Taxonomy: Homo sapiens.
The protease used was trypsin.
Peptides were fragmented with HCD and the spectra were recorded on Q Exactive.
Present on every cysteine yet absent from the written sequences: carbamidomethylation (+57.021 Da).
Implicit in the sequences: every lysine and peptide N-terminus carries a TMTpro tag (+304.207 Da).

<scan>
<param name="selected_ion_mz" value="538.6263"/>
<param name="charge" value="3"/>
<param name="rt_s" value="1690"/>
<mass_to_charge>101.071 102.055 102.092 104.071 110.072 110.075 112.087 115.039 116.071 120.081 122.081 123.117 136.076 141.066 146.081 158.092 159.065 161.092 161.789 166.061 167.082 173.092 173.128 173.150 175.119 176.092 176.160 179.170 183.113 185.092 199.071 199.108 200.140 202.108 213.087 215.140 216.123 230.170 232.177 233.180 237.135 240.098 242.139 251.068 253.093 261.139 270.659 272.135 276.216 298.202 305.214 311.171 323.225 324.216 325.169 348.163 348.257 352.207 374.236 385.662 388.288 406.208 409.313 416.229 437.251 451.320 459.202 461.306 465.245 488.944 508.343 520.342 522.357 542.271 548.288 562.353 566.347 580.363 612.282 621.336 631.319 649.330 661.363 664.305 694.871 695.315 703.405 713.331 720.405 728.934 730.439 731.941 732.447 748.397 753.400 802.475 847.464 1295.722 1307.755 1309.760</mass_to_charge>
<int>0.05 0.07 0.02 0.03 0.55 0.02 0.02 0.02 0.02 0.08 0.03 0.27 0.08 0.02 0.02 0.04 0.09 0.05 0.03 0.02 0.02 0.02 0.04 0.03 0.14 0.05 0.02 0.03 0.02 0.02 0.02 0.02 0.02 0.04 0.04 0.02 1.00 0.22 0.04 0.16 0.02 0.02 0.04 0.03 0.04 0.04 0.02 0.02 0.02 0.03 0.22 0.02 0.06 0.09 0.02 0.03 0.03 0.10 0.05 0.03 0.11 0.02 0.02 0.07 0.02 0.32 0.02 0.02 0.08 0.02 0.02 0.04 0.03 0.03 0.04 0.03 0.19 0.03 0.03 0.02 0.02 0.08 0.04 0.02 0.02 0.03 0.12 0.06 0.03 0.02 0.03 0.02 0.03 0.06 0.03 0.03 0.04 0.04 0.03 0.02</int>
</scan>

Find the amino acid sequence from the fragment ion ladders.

With m/z 538.6263 and charge 3+, the precursor has a neutral mass of 1612.857 Da.

y ions in order from the C-terminus, measured from water plus a proton (19.018):
y1 451.320: +432.302 = K(+304.21)
y2 566.347: +115.027 = D
y3 703.405: +137.058 = H
y4 802.475: +99.070 = V
What is left from the last y ion to MH+: 811.39 = a gap that this step does not resolve

With a proton (1.007) as the starting point, the b ladder from the N-terminus reads:
b1 465.245: +464.238 = C(+57.02) with the terminal +304.21
b2 612.282: +147.037 = M(+15.99)
b3 713.331: +101.049 = T

Across the two ladders, b 713.331 to the complement of y 802.475: 99.07 = V

Assigned peptide CM[+15.9949]TVVHDK, theoretical mass 1612.856 Da.

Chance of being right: 0.99
Fragment matches: Imm-H (110.072), intact tag (305.214), y3 2+ (352.207), a1 (437.251), y1 (451.320), b1 (465.245), y2 (566.347), b2 (612.282), b3-CH4SO (649.330), b3-H2O (695.315), y3 (703.405), b3 (713.331), b4-CH4SO (748.397), y4 (802.475), b5-CH4SO (847.464)